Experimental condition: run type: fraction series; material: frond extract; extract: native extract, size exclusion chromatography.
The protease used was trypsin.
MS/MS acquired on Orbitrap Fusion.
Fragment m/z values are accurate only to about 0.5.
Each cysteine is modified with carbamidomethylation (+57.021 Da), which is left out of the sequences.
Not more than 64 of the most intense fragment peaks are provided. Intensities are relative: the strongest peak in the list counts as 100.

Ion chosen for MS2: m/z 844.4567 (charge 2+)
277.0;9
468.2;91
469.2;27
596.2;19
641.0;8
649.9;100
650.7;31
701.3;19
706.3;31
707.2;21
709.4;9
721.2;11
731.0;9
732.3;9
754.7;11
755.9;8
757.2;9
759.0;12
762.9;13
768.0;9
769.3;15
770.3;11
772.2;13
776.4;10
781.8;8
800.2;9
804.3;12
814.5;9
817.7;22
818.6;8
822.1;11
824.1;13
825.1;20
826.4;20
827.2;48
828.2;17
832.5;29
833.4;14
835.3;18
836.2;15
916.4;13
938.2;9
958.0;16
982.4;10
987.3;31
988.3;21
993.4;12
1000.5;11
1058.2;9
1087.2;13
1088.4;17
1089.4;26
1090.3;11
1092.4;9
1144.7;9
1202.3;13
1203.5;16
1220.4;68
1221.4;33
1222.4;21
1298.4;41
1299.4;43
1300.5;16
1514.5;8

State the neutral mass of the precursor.
1686.899 Da, i.e. (m/z − 1.00728) × 2.

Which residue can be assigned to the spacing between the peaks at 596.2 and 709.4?
The gap equals 113.2 and corresponds to leucine or isoleucine (L/I), which has a residue mass of 113.1.

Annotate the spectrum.
y4 at 468.2; y5 at 596.2; y6 at 709.4; y7 at 824.1; y8 at 987.3; y9 at 1088.4; y11 at 1298.4; y11^2 at 649.9; y12^2 at 706.3; b2 at 277.0; b6 at 701.3; b9 at 1092.4; b10 at 1220.4; b10-18 at 1202.3; b10-17 at 1203.5; b11-18 at 1299.4; p-18^2 at 835.3; y8 iso1 at 988.3; b10 iso1 at 1221.4

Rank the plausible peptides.
FELPLTYDLQPPVR
Confidence: near certain

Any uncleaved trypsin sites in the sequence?
Missed sites: 0.

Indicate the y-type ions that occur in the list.
y4, y5, y6, y7, y8, y9, y11 and y12.

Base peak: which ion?
mz=649.9; ion=y11^2; description=the last 11 residues (PLTYDLQPPVR), charge 2+

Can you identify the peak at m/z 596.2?
m/z: 596.2 | Ion: y5 | Description: the last 5 residues (QPPVR), charge 1+